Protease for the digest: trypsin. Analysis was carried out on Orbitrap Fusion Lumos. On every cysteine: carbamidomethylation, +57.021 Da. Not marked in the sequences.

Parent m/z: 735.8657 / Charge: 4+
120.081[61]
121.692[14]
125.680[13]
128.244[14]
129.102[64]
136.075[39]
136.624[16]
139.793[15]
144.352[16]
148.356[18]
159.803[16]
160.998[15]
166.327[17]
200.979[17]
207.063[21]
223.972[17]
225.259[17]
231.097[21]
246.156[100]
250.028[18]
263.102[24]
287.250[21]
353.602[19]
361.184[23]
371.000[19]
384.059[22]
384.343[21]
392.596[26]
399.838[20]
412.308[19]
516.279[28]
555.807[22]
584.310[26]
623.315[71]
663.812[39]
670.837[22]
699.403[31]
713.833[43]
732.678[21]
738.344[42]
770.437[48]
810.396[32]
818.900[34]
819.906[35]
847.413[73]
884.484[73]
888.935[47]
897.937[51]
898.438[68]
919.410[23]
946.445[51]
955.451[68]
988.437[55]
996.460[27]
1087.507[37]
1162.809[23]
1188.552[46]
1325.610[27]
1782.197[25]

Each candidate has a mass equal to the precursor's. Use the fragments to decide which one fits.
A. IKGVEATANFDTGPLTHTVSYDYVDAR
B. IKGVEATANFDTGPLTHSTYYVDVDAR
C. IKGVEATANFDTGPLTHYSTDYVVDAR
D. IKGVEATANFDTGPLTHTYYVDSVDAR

Pick A, IKGVEATANFDTGPLTHTVSYDYVDAR.

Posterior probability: 0.98
Ions assigned: 120.081 [imm(F)] | 136.075 [imm(Y)] | 246.156 [y2] | 263.102 [FD internal] | 361.184 [y3] | 516.279 [b10²⁺] | 623.315 [y5] | 699.403 [b7] | 713.833 [y12²⁺] | 738.344 [y6] | 770.437 [b8] | 810.396 [y14-NH3²⁺] | 818.900 [y14²⁺] | 847.413 [y15²⁺] | 884.484 [b9] | 888.935 [y16-H2O²⁺] | 897.937 [y16²⁺] | 898.438 [y16²⁺+i] | 946.445 [y17-H2O²⁺] | 955.451 [y17²⁺] | 988.437 [y8] | 1087.507 [y9] | 1188.552 [y10] | 1325.610 [y11]